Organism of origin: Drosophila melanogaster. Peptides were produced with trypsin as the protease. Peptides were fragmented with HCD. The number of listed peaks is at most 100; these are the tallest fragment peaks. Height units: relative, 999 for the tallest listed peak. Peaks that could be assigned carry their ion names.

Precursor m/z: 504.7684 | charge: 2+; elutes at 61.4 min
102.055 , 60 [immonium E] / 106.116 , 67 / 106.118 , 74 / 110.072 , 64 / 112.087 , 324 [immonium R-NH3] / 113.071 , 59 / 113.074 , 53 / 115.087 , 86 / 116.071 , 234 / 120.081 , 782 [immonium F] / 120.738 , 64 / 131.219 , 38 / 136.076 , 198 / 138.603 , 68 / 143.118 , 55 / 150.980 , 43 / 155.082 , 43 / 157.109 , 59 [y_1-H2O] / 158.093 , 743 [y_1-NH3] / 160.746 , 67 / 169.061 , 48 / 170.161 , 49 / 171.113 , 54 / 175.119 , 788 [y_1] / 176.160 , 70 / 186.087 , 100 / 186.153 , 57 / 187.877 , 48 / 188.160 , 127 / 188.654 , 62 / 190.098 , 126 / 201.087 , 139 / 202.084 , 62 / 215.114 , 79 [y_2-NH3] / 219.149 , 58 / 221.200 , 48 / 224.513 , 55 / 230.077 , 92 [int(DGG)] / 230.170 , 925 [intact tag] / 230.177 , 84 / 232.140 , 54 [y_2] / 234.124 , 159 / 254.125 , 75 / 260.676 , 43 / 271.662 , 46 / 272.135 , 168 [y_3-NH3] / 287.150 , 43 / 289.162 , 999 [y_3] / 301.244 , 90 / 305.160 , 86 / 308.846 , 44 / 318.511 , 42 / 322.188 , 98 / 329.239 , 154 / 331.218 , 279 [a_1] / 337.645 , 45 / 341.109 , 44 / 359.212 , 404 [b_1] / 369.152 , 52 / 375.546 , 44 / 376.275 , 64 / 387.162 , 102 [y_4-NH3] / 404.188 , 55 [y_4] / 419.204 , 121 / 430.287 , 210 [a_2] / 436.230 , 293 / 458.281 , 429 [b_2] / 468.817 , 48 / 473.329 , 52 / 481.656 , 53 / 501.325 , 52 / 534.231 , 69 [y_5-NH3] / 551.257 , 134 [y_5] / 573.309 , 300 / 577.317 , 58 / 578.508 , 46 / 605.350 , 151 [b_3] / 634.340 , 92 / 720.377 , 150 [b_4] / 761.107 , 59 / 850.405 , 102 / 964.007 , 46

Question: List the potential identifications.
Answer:
  (+229.16)-EVFDGGR (very strong)

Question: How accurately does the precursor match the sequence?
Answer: The error is -1.6 ppm relative to the theoretical m/z of 504.7692.